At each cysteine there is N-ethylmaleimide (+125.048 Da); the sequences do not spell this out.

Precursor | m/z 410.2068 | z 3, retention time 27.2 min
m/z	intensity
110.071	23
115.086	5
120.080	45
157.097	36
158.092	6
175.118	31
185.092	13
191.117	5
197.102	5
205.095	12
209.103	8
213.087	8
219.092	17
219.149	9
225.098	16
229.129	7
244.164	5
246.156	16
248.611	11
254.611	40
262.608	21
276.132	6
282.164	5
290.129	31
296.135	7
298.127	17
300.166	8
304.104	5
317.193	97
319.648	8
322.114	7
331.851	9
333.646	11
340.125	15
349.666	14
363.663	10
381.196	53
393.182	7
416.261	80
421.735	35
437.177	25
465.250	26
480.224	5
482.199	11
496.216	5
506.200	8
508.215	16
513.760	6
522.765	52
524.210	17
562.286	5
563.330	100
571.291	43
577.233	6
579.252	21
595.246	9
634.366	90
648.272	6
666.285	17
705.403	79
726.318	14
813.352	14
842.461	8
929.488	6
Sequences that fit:
* SPDSHAAFVAAR (0.99)
Mods: none
Formula: C53H81N17O17
Precursor error: -0.9 ppm
Bonds covered: 11 of 11
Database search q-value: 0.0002
Observed mass: 1227.599 Da
What each peak is: 110.07 -> imm H; 120.08 -> imm F; 157.10 -> a2+; 158.09 -> y1-NH3+; 175.12 -> y1+; 185.09 -> b2+; 197.10 -> internal-SH-CO; 209.10 -> internal-HA; 213.09 -> internal-PD; 225.10 -> internal-SH; 229.13 -> y2-NH3+; 246.16 -> y2+; 262.61 -> b5++; 296.14 -> internal-SHA; 298.13 -> b6++; 300.17 -> y3-NH3+; 317.19 -> y3+; 322.11 -> internal-DSH-H2O; 333.65 -> b7++; 340.13 -> internal-DSH; 381.20 -> y11+++; 416.26 -> y4+; 421.74 -> y8++; 437.18 -> internal-PDSH; 465.25 -> y9++; 496.22 -> a5+; 506.20 -> b5-H2O+; 508.22 -> internal-PDSHA; 513.76 -> y10-H2O++; 522.77 -> y10++; 524.21 -> b5+; 562.29 -> y11-H2O++; 563.33 -> y5+; 571.29 -> y11++; 577.23 -> b6-H2O+; 579.25 -> internal-PDSHAA; 595.25 -> b6+; 634.37 -> y6+; 648.27 -> b7-H2O+; 666.29 -> b7+; 705.40 -> y7+; 813.35 -> b8+; 842.46 -> y8+; 929.49 -> y9+

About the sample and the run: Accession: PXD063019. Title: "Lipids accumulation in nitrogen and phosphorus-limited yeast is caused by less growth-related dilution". Organisms in this study: Yarrowia lipolytica and Rhodotorula toruloides. Recorded for this sample: strain: IFO0880; material: cells; method: label-free data-dependent acquisition, Orbitrap Fusion Lumos. Digestion of the proteins employed trypsin. The data were collected using HCD fragmentation.